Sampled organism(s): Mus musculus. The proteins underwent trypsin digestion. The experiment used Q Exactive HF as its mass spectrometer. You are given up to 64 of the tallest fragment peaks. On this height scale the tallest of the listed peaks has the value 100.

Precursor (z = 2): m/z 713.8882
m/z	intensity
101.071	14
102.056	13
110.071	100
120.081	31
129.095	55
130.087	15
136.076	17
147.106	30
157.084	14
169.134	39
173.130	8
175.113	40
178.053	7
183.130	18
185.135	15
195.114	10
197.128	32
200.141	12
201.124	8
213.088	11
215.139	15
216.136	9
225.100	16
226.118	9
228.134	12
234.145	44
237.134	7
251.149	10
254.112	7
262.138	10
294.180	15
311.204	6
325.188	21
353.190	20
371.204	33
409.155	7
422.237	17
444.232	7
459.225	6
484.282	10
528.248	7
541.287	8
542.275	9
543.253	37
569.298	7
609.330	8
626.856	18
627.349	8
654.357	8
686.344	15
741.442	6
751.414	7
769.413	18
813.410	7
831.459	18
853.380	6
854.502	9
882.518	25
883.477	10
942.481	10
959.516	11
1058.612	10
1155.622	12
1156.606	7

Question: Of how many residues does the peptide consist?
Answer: It has 13 residues.

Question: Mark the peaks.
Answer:
imm. Q 101.07
imm. H 110.07
imm. F 120.08
y1-NH3 130.09
y2-H2O 216.14
y2 234.15
b3-H2O 254.11
int. PPV 294.18
int. PVQ 325.19
y3-H2O 353.19
y3 371.20
int. PPVQ 422.24
y4 484.28
y11²⁺ 626.86
y7 831.46
y8 959.52
y9 1058.61

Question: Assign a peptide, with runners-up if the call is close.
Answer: SSPPVQFSLLHSK [99%]